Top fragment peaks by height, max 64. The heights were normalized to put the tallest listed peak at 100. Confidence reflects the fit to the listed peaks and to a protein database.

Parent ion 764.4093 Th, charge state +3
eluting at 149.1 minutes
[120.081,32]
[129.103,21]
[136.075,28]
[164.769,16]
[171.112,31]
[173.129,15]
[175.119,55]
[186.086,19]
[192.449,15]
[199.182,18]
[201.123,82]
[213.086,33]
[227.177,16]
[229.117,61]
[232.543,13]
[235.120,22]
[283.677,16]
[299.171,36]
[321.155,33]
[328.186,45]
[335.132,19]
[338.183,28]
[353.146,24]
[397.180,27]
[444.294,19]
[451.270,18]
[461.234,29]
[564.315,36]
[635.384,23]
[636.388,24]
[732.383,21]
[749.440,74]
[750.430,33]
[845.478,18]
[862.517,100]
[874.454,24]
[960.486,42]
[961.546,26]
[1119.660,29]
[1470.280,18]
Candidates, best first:
- DLVVHPGAGNPDGTVLNALLYR, almost certain, 99%
Modified residues: none
Theoretical neutral mass: 2290.2070 Da
Bonds covered: 11 of 21
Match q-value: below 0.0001
Protein match: Pseudouridine synthase (rluD, B4EUX4)
Protein positions: 101-122
Protein's organism: Proteus mirabilis
Measured neutral mass: 2290.206 Da
What each peak is:
175.119  y1 +R
338.183  y2 +Y
451.270  y3 +L
635.384  y5 +AL
749.440  y6 +N
862.517  y7 +L
1119.660  y10 +GTV
229.117  b2 +DL
328.186  b3 +V
564.315  b5 +VH
960.486  b10
321.155  y2-NH3
845.478  y7-NH3
201.123  a2
186.086  int. NA
199.182  int. LL-CO
213.086  int. PD
227.177  int. LL
235.120  int. HP
299.171  int. LNA
397.180  int. PGAGN
136.075  imm(Y)

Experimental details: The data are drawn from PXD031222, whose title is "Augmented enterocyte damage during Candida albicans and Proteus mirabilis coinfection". Species listed for the study: Candida albicans and Proteus mirabilis HI4320. The peptides result from digestion with trypsin. MS used: Q Exactive HF.